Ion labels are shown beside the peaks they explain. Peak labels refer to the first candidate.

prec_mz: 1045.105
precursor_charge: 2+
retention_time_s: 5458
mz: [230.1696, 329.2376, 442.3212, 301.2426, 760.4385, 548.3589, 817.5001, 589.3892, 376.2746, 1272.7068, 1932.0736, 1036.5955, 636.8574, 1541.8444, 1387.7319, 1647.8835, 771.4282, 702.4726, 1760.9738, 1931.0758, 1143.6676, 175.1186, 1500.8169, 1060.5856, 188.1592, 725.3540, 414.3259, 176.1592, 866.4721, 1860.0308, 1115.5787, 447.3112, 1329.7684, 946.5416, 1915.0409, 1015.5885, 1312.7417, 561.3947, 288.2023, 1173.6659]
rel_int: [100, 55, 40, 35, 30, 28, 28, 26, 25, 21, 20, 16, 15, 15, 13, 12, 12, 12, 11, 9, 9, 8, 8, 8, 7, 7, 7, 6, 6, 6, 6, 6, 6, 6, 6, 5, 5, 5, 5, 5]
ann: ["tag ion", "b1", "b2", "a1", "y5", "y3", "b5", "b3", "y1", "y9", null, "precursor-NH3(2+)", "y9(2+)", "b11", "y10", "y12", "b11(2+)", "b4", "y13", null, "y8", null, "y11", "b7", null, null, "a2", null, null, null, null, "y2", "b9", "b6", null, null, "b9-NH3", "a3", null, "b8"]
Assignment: [+229.1629]-VIFLDENLRPDTAK[+229.1629]
Confidence: 99%
Runners-up: none in contention
Elemental formula: C89[13C]8H159N21[15N]2O27
Bond coverage: 12 of 13
Observed mass: 2088.195 Da
Residues whose order the peaks leave open: P10-D11

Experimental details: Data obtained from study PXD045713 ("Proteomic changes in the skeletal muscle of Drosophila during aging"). The sample was obtained from Drosophila melanogaster. Sample details: run type: fraction series; strain: w1118; material: thorax (skeletal muscle), male; mixed conditions: age 1 week and 8 weeks; fraction: 3. Protease used: trypsin. Peptides were fragmented with HCD and the spectra were recorded on Orbitrap Fusion.